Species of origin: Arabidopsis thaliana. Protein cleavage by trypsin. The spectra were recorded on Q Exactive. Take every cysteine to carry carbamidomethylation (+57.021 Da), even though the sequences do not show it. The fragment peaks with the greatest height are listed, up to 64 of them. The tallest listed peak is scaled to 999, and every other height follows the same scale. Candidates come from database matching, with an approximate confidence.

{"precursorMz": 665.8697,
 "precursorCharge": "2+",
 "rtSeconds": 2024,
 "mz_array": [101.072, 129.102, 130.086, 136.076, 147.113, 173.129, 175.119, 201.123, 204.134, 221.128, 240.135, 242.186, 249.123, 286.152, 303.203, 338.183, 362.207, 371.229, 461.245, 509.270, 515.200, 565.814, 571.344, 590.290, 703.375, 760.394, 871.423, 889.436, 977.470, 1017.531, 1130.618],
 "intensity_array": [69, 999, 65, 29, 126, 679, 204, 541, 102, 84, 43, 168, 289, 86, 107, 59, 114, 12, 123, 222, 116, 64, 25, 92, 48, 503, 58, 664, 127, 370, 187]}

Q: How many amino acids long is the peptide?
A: 12 amino acid residues.

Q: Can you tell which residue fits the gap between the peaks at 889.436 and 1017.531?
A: Gap 128.095: lysine (K), residue mass 128.095.

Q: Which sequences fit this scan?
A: TVIKEGLEASQR
Confidence: very strong, 99%

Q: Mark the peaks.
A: 101.072 imm(Q) | 173.129 a2 | 175.119 y1 | 201.123 b2 | 242.186 int. IK | 286.152 y2-NH3 | 371.229 b7++ | 461.245 y4 | 509.270 y9++ | 565.814 y10++ | 571.344 b5 | 590.290 y5 | 703.375 y6 | 760.394 y7 | 871.423 y8-H2O | 889.436 y8 | 1017.531 y9 | 1130.618 y10